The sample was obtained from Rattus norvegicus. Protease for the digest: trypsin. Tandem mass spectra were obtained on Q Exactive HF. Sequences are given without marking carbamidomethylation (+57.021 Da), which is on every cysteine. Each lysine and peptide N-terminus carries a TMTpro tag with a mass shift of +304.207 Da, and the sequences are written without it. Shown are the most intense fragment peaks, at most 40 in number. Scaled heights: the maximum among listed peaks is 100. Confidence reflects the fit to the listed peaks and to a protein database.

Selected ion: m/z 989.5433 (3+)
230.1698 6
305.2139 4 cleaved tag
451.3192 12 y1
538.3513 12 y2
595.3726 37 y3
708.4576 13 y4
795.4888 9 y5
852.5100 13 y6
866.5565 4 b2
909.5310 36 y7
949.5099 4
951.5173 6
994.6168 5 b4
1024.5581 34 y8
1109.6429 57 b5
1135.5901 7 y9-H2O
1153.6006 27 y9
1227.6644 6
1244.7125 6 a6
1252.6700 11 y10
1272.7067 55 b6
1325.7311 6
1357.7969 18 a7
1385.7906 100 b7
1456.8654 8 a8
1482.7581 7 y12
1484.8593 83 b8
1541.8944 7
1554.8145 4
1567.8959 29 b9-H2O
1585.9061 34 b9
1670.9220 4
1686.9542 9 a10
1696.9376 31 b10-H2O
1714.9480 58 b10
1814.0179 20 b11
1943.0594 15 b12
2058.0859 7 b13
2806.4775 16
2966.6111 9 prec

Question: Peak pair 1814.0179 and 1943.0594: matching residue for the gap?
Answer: The gap equals 129.0415 and corresponds to glutamate (E), which has a residue mass of 129.0426.

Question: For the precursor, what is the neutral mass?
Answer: Computed: 2965.608 Da. Method: (m/z − 1.00728) × 3.

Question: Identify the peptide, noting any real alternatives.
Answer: EKGADYLVTEVEN(deam)GGSLGSK
Probability correct: 99%

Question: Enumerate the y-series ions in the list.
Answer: y1, y2, y3, y4, y5, y6, y7, y8, y9, y10 and y12.